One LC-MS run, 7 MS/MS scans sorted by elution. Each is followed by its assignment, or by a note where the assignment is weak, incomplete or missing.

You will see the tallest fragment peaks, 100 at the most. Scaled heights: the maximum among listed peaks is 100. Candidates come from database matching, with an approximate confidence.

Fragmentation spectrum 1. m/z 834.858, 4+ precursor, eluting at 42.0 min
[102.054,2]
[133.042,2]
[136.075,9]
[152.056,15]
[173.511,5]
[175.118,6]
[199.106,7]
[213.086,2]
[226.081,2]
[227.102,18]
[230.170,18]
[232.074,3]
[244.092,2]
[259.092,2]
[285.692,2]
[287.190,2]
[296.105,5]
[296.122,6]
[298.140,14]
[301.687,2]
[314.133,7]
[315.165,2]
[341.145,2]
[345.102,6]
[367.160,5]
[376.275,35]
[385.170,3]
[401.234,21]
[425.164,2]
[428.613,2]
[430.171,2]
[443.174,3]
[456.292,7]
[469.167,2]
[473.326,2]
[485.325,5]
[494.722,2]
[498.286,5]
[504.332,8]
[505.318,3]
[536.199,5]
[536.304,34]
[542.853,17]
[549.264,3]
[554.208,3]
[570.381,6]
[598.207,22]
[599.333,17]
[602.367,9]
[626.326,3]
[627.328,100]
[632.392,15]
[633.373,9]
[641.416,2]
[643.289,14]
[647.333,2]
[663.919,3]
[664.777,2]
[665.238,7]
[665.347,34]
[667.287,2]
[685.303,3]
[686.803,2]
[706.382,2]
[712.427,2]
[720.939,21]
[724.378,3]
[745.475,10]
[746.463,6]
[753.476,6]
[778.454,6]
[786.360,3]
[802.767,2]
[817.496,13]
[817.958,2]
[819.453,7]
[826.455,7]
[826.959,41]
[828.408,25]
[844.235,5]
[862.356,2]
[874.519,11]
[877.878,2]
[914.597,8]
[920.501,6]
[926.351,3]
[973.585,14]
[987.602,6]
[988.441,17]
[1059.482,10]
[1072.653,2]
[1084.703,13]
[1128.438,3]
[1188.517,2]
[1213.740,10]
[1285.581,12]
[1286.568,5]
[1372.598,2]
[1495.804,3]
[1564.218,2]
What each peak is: 102.054 = E immonium; 133.042 = C(cam) immonium; 136.075 = Y immonium; 230.170 = whole tag; 287.190 = b(1); 296.122 = int SPE-H2O; 298.140 = int PEA; 314.133 = int SPE; 315.165 = int NSL; 341.145 = int NPE; 345.102 = int DDN; 376.275 = y(1); 385.170 = int SPEA; 401.234 = b(2); 494.722 = y(5)^2+; 498.286 = b(3); 536.304 = y(2); 599.333 = a(4); 627.328 = b(4); 643.289 = y(8)^2+; 647.333 = y(3)-H2O; 665.347 = y(3); 686.803 = y(9)^2+; 724.378 = b(5); 828.408 = y(4); 920.501 = b(7); 988.441 = y(5); 1059.482 = y(6); 1188.517 = y(7); 1285.581 = y(8); 1372.598 = y(9)
Top hit: [TMT6plex]-GNPEPPVS[Phospho]GEM[Oxidation]DDNSLSPEAC[Carbamidomethyl]YEC[Carbamidomethyl]K[TMT6plex] - uncertain, 55%; else [TMT6plex]-GNPEPPVSGEM[Oxidation]DDNS[Phospho]LSPEAC[Carbamidomethyl]YEC[Carbamidomethyl]K[TMT6plex] - outside chance, 35%; else [TMT6plex]-GNPEPPVSGEM[Oxidation]DDNSLS[Phospho]PEAC[Carbamidomethyl]YEC[Carbamidomethyl]K[TMT6plex] - outside chance, 5%
Same sequence; the site is what is uncertain.
Source protein: Fibrillin-1 (FBN1, P35555)
Location: 2695-2719
Taxon: Homo sapiens

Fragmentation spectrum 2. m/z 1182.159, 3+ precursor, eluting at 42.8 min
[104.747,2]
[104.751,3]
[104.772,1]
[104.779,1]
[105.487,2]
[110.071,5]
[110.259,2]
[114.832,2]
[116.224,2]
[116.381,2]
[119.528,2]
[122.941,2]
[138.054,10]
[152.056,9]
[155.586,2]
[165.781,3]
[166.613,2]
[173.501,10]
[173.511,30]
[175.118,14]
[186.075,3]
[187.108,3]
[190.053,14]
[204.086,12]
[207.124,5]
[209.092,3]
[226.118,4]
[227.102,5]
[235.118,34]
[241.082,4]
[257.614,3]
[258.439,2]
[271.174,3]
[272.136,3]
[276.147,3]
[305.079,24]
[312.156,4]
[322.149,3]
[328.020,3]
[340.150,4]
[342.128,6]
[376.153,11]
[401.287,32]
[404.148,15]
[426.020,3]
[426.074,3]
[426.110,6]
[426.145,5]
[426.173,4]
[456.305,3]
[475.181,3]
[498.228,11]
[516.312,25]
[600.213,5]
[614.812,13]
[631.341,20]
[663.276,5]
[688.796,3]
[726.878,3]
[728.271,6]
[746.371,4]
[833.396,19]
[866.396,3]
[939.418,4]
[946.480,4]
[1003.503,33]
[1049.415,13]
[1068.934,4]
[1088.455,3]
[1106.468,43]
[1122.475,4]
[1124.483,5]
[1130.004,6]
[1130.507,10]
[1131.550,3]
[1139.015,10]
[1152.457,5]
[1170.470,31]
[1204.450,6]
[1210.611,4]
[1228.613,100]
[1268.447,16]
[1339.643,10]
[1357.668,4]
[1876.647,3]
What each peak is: 110.071 = H immonium; 175.118 = y(1); 190.053 = b(1); 207.124 = int PH-CO; 209.092 = int PE-H2O; 226.118 = int QP; 227.102 = int PE; 235.118 = int PH; 241.082 = b(2)-CH4SO; 271.174 = y(2)-NH3; 272.136 = int RD; 305.079 = b(2); 322.149 = int PHS; 340.150 = b(3)-CH4SO; 342.128 = int PED; 376.153 = a(3); 401.287 = y(3); 404.148 = b(3); 475.181 = b(4); 498.228 = int PERD; 516.312 = y(4); 600.213 = int PEDEE; 614.812 = y(11)^2+; 631.341 = y(5); 663.276 = int PHSPED; 728.271 = int PEDEEQ; 746.371 = y(6); 833.396 = y(7); 946.480 = y(8); 1003.503 = y(9); 1130.004 = y(20)-H2O^2+; 1130.507 = y(20)-NH3^2+; 1139.015 = y(20)^2+; 1170.470 = b(10)-H3PO4; 1204.450 = b(10)-CH4SO; 1210.611 = y(11)-H2O; 1228.613 = y(11); 1268.447 = b(10); 1339.643 = y(12)-NH3
Top hit: [Acetyl]-M[Oxidation]DVAES[Phospho]PERDPHSPEDEEQPQGLSDDDILR - probable, 95%
Modifications: acetylation on the N-terminus, oxidation on M1 and phosphorylation on S6
Formula: C141H219N40O63PS
Matched intensity: 68%
Source protein: Zinc finger CCCH domain-containing protein 18 (ZC3H18, Q86VM9)
Location: 1-30
Taxon: Homo sapiens
Order taken from the database: E5-D10, P11-Q19, P20-Q21

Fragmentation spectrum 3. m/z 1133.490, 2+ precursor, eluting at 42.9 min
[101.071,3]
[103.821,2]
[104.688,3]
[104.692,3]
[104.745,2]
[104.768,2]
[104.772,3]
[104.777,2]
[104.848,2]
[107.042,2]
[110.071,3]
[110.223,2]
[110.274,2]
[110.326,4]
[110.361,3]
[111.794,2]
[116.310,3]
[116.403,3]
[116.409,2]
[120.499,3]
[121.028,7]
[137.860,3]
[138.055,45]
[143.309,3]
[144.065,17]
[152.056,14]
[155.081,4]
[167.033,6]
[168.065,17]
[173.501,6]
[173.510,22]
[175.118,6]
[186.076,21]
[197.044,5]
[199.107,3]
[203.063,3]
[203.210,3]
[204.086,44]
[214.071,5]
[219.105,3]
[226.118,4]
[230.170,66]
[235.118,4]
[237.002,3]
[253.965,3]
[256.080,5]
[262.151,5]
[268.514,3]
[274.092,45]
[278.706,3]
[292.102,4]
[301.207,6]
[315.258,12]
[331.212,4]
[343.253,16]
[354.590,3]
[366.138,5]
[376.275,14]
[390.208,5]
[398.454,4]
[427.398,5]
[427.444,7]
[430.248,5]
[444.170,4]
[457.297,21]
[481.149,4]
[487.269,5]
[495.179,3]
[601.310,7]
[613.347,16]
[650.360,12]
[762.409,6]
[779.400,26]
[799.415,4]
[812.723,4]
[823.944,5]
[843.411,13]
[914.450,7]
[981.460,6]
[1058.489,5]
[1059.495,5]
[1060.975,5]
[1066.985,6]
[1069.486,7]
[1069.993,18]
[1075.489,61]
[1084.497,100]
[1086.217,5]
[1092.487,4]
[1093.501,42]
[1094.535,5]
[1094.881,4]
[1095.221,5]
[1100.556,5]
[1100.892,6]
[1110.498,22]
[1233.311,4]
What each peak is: 101.071 = Q immonium; 175.118 = y(1); 230.170 = whole tag; 262.151 = y(2); 315.258 = a(1); 343.253 = b(1); 390.208 = y(3); 457.297 = b(2); 613.347 = b(4)-H3PO4; 650.360 = y(5); 779.400 = y(6); 799.415 = b(6)-H3PO4; 981.460 = y(8); 1058.489 = b(9)-H3PO4; 1059.495 = b(9)-H3PO4 M+1; 1084.497 = p-H3PO4^2+; 1092.487 = y(9)-H2O; 1110.498 = y(9)
Top hit: [TMT6plex]-INSS[Phospho]GESGDESDEFLQSR - favoured, 65%; else [TMT6plex]-INS[Phospho]SGESGDESDEFLQSR - outside chance, 25%; else [TMT6plex]-INSSGES[Phospho]GDESDEFLQSR - outside chance, 5%
Same sequence; the site is what is uncertain.
Source protein: Eukaryotic translation initiation factor 5B (EIF5B, O60841)
Location: 180-197
Taxon: Homo sapiens

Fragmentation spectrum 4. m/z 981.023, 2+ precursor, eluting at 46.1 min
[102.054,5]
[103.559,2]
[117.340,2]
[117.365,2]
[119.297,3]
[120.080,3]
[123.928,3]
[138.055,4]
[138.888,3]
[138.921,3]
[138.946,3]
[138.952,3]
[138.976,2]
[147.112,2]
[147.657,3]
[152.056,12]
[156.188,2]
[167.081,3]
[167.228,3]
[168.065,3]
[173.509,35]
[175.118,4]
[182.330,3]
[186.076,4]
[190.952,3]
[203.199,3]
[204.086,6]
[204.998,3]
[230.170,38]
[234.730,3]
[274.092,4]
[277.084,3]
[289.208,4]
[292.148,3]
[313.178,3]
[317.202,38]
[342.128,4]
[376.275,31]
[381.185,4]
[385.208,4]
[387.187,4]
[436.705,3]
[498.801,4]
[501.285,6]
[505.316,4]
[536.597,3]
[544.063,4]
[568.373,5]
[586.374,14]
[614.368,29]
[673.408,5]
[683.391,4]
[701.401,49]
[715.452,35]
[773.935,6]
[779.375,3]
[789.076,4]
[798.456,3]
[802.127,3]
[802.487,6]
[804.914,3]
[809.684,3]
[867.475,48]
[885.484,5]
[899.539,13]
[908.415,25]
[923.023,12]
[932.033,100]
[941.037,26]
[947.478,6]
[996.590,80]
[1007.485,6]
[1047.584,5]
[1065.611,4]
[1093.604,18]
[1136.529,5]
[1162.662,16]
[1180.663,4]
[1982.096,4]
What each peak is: 102.054 = E immonium; 230.170 = whole tag; 289.208 = a(1); 317.202 = b(1); 376.275 = y(1); 385.208 = int PSLS; 498.801 = y(7)^2+; 501.285 = b(3); 505.316 = y(2); 586.374 = a(4); 614.368 = b(4); 673.408 = a(5); 683.391 = b(5)-H2O; 701.401 = b(5); 715.452 = y(4); 773.935 = y(13)-H3PO4^2+; 798.456 = b(6); 802.487 = y(5); 867.475 = b(7)-H3PO4; 899.539 = y(6); 932.033 = p-H3PO4^2+; 996.590 = y(7); 1065.611 = y(8)-H3PO4; 1162.662 = y(9)-H3PO4
Top hit: [TMT6plex]-SPSLSPS[Phospho]PPSPLEK[TMT6plex] - secure, 99%
Modifications: a TMT 6/10/11-plex tag on the N-terminus, phosphorylation on S7 and a TMT 6/10/11-plex tag on K14
Formula: C79[13C]8H144N17[15N]2O29P
Matched intensity: 65%
Source protein: Microtubule-associated protein 1B (MAP1B, P46821)
Location: 1256-1269
Taxon: Homo sapiens
Order taken from the database: P2-S3, P11-L12

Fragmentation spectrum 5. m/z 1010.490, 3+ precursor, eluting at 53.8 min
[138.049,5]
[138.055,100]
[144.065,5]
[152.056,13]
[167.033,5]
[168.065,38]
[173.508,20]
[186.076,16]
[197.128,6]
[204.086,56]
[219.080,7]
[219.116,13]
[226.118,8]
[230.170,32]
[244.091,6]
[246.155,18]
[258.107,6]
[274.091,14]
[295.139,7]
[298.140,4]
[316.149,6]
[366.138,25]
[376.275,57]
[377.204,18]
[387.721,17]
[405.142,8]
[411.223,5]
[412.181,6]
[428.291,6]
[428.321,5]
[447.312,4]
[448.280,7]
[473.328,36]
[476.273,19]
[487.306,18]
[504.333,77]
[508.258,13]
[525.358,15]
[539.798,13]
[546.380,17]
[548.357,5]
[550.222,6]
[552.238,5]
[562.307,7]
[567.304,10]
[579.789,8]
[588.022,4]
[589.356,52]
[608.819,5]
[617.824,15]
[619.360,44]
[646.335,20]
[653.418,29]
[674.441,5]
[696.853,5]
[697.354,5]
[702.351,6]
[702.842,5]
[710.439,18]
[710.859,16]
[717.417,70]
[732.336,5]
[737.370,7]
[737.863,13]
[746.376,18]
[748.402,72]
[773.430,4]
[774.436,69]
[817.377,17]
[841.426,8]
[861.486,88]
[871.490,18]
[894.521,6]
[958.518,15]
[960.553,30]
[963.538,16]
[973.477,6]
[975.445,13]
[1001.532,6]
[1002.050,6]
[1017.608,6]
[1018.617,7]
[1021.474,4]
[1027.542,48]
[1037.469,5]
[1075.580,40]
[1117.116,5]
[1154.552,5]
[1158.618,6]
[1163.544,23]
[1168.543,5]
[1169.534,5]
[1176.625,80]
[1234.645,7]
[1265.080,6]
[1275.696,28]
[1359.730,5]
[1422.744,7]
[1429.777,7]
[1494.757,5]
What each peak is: 219.080 = int AM[Oxidation]; 226.118 = int PQ; 230.170 = whole tag; 244.091 = int DQ; 258.107 = int GEA; 298.140 = int VTD-H2O; 316.149 = int VTD; 376.275 = y(1); 377.204 = b(1); 405.142 = int GEAM[Oxidation]; 412.181 = int PQGE; 448.280 = a(2); 476.273 = b(2); 487.306 = y(2)-NH3; 504.333 = y(2); 525.358 = b(3)-CH4SO; 589.356 = b(3); 619.360 = y(3); 653.418 = b(4)-CH4SO; 710.439 = b(5)-CH4SO; 717.417 = b(4); 748.402 = y(4); 774.436 = b(5); 861.486 = y(5); 871.490 = b(6); 894.521 = b(7)-CH4SO; 958.518 = b(7); 960.553 = y(6); 1027.542 = b(8)-H3PO4; 1075.580 = y(7); 1158.618 = y(8)-H2O; 1176.625 = y(8); 1275.696 = y(9); 1429.777 = y(11)-CH4SO
Top hit: [TMT6plex]-M[Oxidation]VIQGPSS[Phospho]PQGEAM[Oxidation]VTDVLEDQK[TMT6plex] - secure, 98%
Modifications: a TMT 6/10/11-plex tag on the N-terminus, oxidation on M1, phosphorylation on S8, oxidation on M14 and a TMT 6/10/11-plex tag on K23
Formula: C119[13C]8H212N29[15N]2O47PS2
Matched intensity: 56%
Source protein: TP53-binding protein 1 (TP53BP1, Q12888)
Location: 1107-1129
Taxon: Homo sapiens
Order taken from the database: S8-M14

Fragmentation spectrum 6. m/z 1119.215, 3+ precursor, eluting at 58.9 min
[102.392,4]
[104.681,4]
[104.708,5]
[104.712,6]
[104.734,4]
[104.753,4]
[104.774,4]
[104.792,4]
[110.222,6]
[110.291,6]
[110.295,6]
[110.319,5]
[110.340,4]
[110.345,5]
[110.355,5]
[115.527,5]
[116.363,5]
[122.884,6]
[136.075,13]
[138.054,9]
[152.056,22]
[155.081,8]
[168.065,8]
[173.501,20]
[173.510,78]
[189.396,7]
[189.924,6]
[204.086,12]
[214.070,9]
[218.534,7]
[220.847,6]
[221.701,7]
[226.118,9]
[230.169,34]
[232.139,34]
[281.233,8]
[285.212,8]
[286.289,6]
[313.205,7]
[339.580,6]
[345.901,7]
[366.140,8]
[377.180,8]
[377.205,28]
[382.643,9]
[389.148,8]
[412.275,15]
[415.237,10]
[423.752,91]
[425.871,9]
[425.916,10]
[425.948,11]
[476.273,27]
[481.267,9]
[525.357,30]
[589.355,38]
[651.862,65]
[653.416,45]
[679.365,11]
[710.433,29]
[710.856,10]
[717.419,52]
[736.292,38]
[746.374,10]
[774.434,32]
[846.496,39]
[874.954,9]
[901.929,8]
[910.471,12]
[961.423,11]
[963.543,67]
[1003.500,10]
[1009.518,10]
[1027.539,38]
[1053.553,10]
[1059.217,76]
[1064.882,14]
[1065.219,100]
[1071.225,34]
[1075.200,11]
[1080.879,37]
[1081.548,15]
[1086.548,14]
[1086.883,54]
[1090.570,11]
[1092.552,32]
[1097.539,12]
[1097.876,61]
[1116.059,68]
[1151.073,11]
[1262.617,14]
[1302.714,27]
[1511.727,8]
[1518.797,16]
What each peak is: 230.169 = whole tag; 232.139 = y(2); 377.205 = b(1); 389.148 = int GEAM; 412.275 = b(2)-CH4SO; 415.237 = y(5)-NH3^2+; 423.752 = y(5)^2+; 476.273 = b(2); 481.267 = y(6)^2+; 525.357 = b(3)-CH4SO; 589.355 = b(3); 651.862 = y(9)^2+; 653.416 = b(4)-CH4SO; 710.433 = b(5)-CH4SO; 717.419 = b(4); 774.434 = b(5); 846.496 = y(5); 874.954 = y(13)^2+; 910.471 = y(14)^2+; 1003.500 = y(16)^2+; 1027.539 = b(8)-H3PO4; 1086.548 = p-H3PO4^3+; 1090.570 = y(7); 1097.876 = p-CH4SO^3+; 1116.059 = y(18)^2+; 1302.714 = y(9); 1518.797 = y(11)
Top hit: [TMT6plex]-M[Oxidation]VIQGPSS[Phospho]PQGEAMVTDVLEDQK[TMT6plex]EGR - favoured, 80%; else [TMT6plex]-M[Oxidation]VIQGPS[Phospho]SPQGEAMVTDVLEDQK[TMT6plex]EGR - outside chance, 20%
Same sequence; the site is what is uncertain.
Source protein: TP53-binding protein 1 (TP53BP1, Q12888)
Location: 1107-1132
Taxon: Homo sapiens

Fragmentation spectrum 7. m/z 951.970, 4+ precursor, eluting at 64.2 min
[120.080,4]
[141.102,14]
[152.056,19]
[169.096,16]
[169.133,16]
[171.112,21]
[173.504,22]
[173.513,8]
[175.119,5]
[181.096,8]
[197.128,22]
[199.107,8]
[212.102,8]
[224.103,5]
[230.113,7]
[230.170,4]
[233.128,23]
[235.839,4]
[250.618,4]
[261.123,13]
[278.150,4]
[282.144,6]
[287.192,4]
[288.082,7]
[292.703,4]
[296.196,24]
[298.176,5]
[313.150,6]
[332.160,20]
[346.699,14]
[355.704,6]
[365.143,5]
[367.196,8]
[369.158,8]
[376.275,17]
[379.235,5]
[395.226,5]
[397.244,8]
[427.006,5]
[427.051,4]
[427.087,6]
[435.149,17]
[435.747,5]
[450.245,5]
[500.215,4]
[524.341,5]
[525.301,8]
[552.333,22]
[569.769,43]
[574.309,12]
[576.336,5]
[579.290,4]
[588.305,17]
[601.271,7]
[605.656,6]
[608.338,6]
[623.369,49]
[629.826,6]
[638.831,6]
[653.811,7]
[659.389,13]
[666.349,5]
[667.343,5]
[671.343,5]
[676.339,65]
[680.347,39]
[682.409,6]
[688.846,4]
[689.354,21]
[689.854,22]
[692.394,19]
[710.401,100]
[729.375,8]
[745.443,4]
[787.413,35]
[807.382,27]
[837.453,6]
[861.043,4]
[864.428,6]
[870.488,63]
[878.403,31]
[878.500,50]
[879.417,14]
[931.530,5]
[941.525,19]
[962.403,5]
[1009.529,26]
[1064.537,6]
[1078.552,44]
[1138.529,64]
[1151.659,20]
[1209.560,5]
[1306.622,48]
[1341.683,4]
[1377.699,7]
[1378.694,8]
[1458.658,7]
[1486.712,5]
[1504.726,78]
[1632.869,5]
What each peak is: 120.080 = F immonium; 141.102 = int PA-CO; 169.096 = int PA; 169.133 = int PV-CO; 171.112 = int PT-CO; 175.119 = y(1); 181.096 = int PT-H2O; 197.128 = int PV; 199.107 = int PT; 212.102 = int AAS-H2O; 230.113 = int AAS; 230.170 = whole tag; 233.128 = int PY-CO; 261.123 = int PY; 287.192 = b(1); 296.196 = int PVV; 298.176 = int TPV; 332.160 = int APY; 367.196 = int PTPA; 397.244 = int TPVV; 450.245 = y(3); 524.341 = a(4); 525.301 = int PVVTGA; 552.333 = b(4); 569.769 = y(9)^2+; 579.290 = y(4); 623.369 = b(5); 653.811 = y(11)^2+; 676.339 = y(5); 682.409 = a(6); 692.394 = b(6)-H2O; 710.401 = b(6); 807.382 = y(6); 878.500 = b(8); 1009.529 = b(9); 1078.552 = b(10)-H3PO4; 1138.529 = y(9); 1209.560 = y(10); 1306.622 = y(11); 1377.699 = b(13)-H3PO4; 1378.694 = b(13)-H3PO4 M+1; 1486.712 = y(13)-H2O; 1504.726 = y(13)
Top hit: [TMT6plex]-GPPAASPAMS[Phospho]PTTPVVTGATSLPTPAPYAMPEFQR - secure, 98%
Modifications: a TMT 6/10/11-plex tag on the N-terminus and phosphorylation on S10
Formula: C164[13C]4H264N40[15N]O53PS2
Matched intensity: 61%
Source protein: AMP deaminase 3 (AMPD3, Q01432)
Location: 98-132
Taxon: Homo sapiens
Order taken from the database: P2-A4, P7-A8, S10-L22, P23-T24, P27-A29, F33-Q34

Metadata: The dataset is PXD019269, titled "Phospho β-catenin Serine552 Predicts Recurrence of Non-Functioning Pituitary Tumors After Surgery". The analysed material came from Homo sapiens. Recorded for this sample: material: pituitary tumour tissue; clinical group: non-functioning pituitary tumour; extract: TiO2 phosphopeptide enrichment; tmt channels: non-invasive/non-recurrent (126), invasive (127, 129), recurrent (130); fraction: bRPLC fraction 3. The proteins were cleaved with trypsin. Which instrument and fragmentation? LTQ Orbitrap and HCD.